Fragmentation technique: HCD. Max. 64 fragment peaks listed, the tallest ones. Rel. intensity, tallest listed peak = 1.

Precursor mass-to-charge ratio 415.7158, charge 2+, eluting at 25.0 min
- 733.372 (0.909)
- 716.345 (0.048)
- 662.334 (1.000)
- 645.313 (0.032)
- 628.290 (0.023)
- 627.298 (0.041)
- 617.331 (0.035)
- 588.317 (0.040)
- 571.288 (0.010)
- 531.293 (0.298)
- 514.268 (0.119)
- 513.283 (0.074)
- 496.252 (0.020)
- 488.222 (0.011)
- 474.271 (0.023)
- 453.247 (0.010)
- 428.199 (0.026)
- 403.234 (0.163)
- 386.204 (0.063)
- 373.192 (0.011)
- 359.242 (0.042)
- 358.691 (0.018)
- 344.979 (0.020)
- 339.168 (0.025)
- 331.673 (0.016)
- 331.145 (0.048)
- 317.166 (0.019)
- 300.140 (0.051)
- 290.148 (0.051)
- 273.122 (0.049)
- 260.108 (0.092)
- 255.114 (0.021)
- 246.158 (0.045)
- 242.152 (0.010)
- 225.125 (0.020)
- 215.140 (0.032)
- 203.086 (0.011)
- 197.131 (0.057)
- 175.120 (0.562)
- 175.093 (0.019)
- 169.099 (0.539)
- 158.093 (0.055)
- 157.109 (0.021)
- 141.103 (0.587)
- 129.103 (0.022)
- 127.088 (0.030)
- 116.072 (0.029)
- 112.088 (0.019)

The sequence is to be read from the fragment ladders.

From precursor m/z 415.7158 and charge 2+, the neutral mass comes to 829.417 Da.

The y ions, taken from the C-terminus, build up from water plus a proton (19.018):
y1 175.120: +156.102 = R
y2 290.148: +115.028 = D
y3 403.234: +113.086 = L/I
y4 531.293: +128.059 = Q
y5 662.334: +131.041 = M
y6 733.372: +71.038 = A
Remaining mass between the last y ion and MH+: 97.05 = P

Start at 1.007 (a proton) and follow the b series from the N-terminus:
b2 169.099: +168.092 = tentatively A + P, order unknown
b3 300.140: +131.041 = M
b4 428.199: +128.059 = Q
End of the b ladder to MH+ - H2O: 384.21 = a stretch that the mass alone does not identify

Calculated mass 829.412 Da; matched peptide PAMQLDR. The steps do not tell L from I, so the letters chosen there are not shown by the ladders.

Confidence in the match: near certain, 99%
Matched peaks: 175.120 y1; 290.148 y2; 403.234 y3; 531.293 y4; 662.334 y5; 331.673 y5 2+; 733.372 y6; 169.099 b2; 300.140 b3; 428.199 b4; 157.109 y1-H2O; 158.093 y1-NH3; 273.122 y2-NH3; 386.204 y3-NH3; 513.283 y4-H2O; 514.268 y4-NH3; 645.313 y5-NH3; 716.345 y6-NH3; 141.103 a2; 175.093 int(AM-CO); 203.086 int(AM); 242.152 int(QL); 260.108 int(MQ); 331.145 int(AMQ); 373.192 int(MQL); 488.222 int(MQLD); 112.088 imm R-NH3